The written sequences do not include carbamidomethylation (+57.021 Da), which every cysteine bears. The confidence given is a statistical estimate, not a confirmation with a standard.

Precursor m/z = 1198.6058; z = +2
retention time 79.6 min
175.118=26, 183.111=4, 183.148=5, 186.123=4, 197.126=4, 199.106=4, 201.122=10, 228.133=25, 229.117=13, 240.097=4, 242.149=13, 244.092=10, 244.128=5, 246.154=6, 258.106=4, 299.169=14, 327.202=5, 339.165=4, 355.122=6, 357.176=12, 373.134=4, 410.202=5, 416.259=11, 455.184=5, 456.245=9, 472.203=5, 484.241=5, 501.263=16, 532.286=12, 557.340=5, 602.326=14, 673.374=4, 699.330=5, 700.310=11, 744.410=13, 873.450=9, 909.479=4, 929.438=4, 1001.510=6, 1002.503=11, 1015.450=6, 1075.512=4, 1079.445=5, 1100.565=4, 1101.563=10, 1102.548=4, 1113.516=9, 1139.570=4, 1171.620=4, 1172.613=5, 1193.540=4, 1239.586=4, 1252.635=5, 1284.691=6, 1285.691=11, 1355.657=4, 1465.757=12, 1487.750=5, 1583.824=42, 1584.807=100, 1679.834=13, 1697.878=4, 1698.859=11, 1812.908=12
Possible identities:
  INVEQDLPSDLAVQ[Deamidated]EAAWGLAR (high)
PTMs: deamidation on Q14
Molecular formula: C105H166N28O36
Calculated mass: 2395.2020 Da
Mass error: -2.0 ppm
Explained intensity: 59%
Backbone bonds with an ion: 17 of 21
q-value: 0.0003
Source protein: Fructose-bisphosphate aldolase (PTTT1_LOCUS32961, A0A8J9TRB0)
Taxon: Phaeodactylum tricornutum
Labelled peaks: 175.118 y1; 246.154 y2; 416.259 y4; 673.374 y6; 744.410 y7; 873.450 y8; 1002.503 y9; 1101.563 y10; 1172.613 y11; 1285.691 y12; 1487.750 y14; 1584.807 y15; 1697.878 y16; 1812.908 y17; 228.133 b2; 327.202 b3; 456.245 b4; 699.330 b6; 909.479 b8; 201.122 internal VE-CO; 229.117 internal VE; 240.097 internal EQ-H2O; 242.149 internal GLA; 244.092 internal QD; 258.106 internal EQ; 339.165 internal VEQ-H2O; 355.122 internal EQD-H2O; 357.176 internal VEQ; 373.134 internal EQD; 472.203 internal VEQD; 484.241 internal PSDLA

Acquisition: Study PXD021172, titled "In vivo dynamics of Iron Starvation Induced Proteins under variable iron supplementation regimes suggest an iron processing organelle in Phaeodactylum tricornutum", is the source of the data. The sample was taken from Phaeodactylum tricornutum. Recorded for this sample: material: cells. The protein sample was treated with trypsin for digestion. Spectra were acquired on Q Exactive Plus.